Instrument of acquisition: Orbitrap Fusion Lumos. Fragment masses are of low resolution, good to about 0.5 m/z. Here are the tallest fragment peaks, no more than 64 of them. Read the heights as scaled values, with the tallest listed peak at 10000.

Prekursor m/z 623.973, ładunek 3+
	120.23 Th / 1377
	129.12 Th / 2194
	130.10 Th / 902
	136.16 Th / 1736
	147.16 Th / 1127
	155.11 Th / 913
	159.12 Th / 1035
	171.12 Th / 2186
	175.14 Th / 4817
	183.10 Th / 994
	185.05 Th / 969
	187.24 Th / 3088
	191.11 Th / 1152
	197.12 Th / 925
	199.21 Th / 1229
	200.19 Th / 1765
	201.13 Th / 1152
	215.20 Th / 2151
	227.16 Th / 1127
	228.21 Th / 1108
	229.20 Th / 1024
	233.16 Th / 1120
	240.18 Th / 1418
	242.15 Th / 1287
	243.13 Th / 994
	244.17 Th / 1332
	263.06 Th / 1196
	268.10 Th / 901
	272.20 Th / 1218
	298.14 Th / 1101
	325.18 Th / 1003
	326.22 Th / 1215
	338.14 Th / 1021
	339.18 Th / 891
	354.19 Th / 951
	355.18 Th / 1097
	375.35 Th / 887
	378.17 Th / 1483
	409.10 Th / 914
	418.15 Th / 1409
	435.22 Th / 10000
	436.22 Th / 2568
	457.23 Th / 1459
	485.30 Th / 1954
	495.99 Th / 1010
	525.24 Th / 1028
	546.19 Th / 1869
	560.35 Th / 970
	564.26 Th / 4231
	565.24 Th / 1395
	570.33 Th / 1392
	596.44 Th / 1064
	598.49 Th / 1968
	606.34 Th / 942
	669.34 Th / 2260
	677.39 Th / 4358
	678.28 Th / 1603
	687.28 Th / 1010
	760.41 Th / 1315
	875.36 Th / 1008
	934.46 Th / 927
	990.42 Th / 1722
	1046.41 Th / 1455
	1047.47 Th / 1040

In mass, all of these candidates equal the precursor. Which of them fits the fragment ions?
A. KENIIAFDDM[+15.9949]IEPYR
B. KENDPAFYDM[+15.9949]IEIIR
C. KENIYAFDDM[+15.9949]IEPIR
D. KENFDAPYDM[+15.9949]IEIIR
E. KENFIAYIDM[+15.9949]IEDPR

Selected: A, KENIIAFDDM[+15.9949]IEPYR.

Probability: 0.99
Peaks accounted for:
120.23 imm(F)
136.16 imm(Y)
175.14 y1
240.18 b2-H2O
338.14 y2
354.19 b3-H2O
355.18 b3-NH3
435.22 y3
436.22 y3 isotope
485.30 b4
564.26 y4
565.24 y4 isotope
570.33 a5
598.49 b5
669.34 b6
677.39 y5
678.28 y5 isotope